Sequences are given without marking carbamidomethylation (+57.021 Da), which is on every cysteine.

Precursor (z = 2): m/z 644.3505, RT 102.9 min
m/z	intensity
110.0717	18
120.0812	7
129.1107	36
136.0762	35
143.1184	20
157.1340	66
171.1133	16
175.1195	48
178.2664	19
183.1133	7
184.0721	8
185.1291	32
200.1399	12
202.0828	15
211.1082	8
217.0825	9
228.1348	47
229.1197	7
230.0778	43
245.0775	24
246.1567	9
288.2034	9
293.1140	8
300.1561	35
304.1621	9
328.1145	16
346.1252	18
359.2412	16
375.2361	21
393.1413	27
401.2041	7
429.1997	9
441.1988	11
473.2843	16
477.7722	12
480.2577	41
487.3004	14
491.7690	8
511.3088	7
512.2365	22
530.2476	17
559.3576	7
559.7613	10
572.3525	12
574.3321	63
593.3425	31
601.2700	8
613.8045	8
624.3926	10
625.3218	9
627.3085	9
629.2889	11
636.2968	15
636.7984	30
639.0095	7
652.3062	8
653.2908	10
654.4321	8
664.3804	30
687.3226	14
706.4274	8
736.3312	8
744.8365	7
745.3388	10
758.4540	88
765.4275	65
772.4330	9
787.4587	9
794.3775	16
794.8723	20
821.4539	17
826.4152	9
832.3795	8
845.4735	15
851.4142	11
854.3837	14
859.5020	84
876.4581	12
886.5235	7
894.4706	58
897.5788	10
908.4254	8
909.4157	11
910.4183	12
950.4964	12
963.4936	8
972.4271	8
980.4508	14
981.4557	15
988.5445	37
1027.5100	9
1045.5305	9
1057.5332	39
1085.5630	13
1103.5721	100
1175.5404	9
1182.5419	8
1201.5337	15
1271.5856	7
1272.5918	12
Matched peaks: 157.1340 = a2; 175.1195 = y1; 185.1291 = b2; 288.2034 = y2; 300.1561 = b3; 328.1145 = int(DET-H2O); 346.1252 = int(DET); 359.2412 = y3; 401.2041 = a4; 429.1997 = b4; 487.3004 = y4; 512.2365 = b5-H2O; 530.2476 = b5; 574.3321 = y5; 625.3218 = b6-H2O; 758.4540 = y7; 859.5020 = y8; 988.5445 = y9; 1085.5630 = y10-H2O; 1103.5721 = y10
Possible identities: {"ALDETIASQALR": "99%"}
Molecular formula: C54H94N16O20
Bonds covered: 9 of 11
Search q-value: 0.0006
From protein: Globin-like protein (RHE_CH03259, Q2K563)
Residues the ladder does not order: A1-L2, I6-A7
Probably mixed in: NDYETAIGTFR, 2+, precursor 643.80. Ions: 230.0778 = b2; 393.1413 = b3; 480.2577 = y4; 593.3425 = y5; 664.3804 = y6; 765.4275 = y7; 894.4706 = y8; 1057.5332 = y9

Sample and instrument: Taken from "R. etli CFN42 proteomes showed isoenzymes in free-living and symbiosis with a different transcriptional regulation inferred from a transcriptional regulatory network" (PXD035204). Organism of origin: Rhizobium etli CFN 42. Conditions of this sample: strain: CFN42; material: free-living cells; setting: free-living culture; time: 6 h growth; medium: minimal medium with ammonium chloride and succinate. Protease for the digest: trypsin. Spectra were recorded on LTQ using HCD fragmentation.